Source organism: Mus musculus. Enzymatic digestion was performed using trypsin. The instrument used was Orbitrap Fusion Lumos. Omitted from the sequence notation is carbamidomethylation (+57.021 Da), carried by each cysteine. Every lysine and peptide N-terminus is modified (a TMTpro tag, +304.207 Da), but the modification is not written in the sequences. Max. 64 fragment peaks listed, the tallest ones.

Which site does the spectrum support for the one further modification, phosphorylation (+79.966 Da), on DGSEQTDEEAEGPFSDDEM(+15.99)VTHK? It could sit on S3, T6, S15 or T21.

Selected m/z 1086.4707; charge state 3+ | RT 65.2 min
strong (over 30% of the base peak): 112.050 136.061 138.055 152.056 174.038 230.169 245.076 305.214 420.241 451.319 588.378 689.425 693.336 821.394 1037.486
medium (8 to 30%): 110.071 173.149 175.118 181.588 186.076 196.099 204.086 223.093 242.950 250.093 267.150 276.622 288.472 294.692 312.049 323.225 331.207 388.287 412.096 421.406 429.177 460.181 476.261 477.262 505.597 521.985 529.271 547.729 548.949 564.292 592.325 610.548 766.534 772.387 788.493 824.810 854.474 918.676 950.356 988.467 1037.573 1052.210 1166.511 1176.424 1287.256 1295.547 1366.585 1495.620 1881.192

The site that agrees with y(3) at 689.425 and y(4) at 788.493 is S15 and not T21. Take b(9) at 1295.547, b(10) at 1366.585 and b(11) at 1495.620: this evidence fits S15 and not T6. ion(s): b(4) at 693.336, b(5) at 821.394 and b(9) at 1295.547 | fits: S15 | does not fit: S3. The position is S15, as in DGSEQTDEEAEGPFS(+79.97)DDEM(+15.99)VTHK.

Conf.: 0.99
Annotated peaks:
110.07	imm H
294.69	y(2)++
305.21	whole tag
420.24	b(1)
451.32	y(1)
477.26	b(2)
564.29	b(3)
588.38	y(2)
689.43	y(3)
693.34	b(4)
788.49	y(4)
821.39	b(5)
1166.51	b(8)
1295.55	b(9)
1366.59	b(10)
1495.62	b(11)